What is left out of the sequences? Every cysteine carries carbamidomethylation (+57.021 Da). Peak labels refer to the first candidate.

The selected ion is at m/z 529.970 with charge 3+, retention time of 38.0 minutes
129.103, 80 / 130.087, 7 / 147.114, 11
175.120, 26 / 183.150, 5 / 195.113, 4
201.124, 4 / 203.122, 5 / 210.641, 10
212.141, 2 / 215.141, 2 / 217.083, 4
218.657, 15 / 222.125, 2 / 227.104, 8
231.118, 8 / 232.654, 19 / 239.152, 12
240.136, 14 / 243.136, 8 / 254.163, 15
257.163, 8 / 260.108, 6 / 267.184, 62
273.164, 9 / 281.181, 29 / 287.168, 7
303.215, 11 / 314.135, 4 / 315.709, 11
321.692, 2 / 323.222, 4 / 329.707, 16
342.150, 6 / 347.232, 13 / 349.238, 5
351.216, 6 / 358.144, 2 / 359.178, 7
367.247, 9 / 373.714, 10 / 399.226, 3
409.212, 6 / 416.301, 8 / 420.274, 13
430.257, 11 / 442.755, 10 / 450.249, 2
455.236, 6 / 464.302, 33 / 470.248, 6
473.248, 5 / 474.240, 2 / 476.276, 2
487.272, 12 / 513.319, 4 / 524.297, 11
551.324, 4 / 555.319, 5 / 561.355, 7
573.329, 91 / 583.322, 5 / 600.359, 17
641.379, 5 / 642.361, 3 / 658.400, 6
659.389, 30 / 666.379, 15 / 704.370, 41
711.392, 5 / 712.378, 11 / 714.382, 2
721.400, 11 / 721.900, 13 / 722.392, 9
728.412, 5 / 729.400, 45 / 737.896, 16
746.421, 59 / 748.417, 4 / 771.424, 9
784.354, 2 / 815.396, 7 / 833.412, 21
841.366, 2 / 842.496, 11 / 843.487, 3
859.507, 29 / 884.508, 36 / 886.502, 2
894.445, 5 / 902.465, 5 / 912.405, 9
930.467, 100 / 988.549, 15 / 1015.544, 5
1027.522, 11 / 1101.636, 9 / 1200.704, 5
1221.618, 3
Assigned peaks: {"175.120": "y1 +R", "303.215": "y2 +K", "416.301": "y3 +L", "659.389": "y5 +EN", "746.421": "y6 +S", "373.714": "y6^2", "859.507": "y7 +L", "430.257": "y7^2", "988.549": "y8 +E", "1101.636": "y9 +L", "551.324": "y9^2", "1200.704": "y10 +V", "666.379": "y11^2 +M", "257.163": "b2 +KQ", "487.272": "b4 +MV", "600.359": "b5 +L", "729.400": "b6 +E", "513.319": "y4-NH3", "641.379": "y5-H2O", "642.361": "y5-NH3", "728.412": "y6-H2O", "721.400": "y12-H2O^2", "721.900": "y12-NH3^2", "239.152": "b2-H2O", "240.136": "b2-NH3", "470.248": "b4-NH3", "711.392": "b6-H2O", "712.378": "b6-NH3", "524.297": "parent-NH3^3", "359.178": "internal QMV", "473.248": "internal MVLE"}
Peptide: KQMVLELSENLKR (prob. 99%)
Mods: none
Monoisotopic mass: 1586.8814 Da
Explained intensity: 32%
Organism: Homo sapiens

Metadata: Sample from Homo sapiens. Note that fragmentation was by HCD.